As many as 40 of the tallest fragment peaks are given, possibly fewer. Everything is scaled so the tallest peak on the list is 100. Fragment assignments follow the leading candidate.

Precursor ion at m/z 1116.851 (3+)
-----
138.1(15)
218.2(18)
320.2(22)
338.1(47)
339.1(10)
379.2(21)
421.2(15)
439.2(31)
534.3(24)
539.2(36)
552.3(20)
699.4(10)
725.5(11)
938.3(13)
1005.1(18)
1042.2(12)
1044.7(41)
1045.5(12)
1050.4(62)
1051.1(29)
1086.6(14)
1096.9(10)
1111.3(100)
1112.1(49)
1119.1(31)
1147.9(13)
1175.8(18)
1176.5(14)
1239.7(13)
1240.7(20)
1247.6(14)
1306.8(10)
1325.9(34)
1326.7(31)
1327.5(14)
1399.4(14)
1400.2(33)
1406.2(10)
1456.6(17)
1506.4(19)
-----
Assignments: nothing assigned
Peptide candidates: unidentified

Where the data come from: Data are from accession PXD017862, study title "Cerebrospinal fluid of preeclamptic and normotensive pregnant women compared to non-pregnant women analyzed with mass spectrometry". Material from Homo sapiens was analysed. Recorded for this sample: material: cerebrospinal fluid; clinical group: non-pregnant. The peptides result from digestion with trypsin. Tandem mass spectra were obtained on Orbitrap Fusion Lumos by means of HCD fragmentation. Fragment m/z values are accurate only to about 0.5.